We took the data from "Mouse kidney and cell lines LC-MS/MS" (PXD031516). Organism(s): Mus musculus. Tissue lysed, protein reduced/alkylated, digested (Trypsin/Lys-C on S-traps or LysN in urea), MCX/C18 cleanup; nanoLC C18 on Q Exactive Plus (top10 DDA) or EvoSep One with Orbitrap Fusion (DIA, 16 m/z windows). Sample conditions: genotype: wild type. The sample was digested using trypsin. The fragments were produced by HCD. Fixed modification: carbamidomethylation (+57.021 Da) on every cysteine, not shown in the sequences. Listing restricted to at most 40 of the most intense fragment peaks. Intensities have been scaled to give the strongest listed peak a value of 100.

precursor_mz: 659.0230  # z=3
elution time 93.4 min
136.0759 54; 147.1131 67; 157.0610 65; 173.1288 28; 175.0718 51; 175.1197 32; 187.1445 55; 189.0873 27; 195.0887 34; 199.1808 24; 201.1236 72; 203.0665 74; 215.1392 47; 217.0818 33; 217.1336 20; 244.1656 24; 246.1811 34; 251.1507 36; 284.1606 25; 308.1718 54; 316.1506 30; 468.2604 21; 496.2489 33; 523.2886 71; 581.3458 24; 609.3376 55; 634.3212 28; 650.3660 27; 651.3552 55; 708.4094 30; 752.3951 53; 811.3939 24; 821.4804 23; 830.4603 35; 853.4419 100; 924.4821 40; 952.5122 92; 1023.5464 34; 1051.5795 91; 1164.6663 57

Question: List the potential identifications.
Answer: SDISTLGHLVVTTQGGYVK (99%)

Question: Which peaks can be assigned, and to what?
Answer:
136.08,immonium Y
147.11,y1
173.13,internal IS-CO
175.07,a2
187.14,internal TL-CO
189.09,internal ST
195.09,internal GH
201.12,internal IS
203.07,b2
215.14,internal TL
246.18,y2
251.15,internal HL
308.17,internal LGH
316.15,b3
523.29,y5
634.32,y6-NH3
752.40,y7
811.39,b8
830.46,y16^2
853.44,y8
924.48,b9
952.51,y9
1023.55,b10
1051.58,y10
1164.67,y11

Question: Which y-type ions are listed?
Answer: y1, y2, y5, y7, y8, y9, y10, y11 and y16.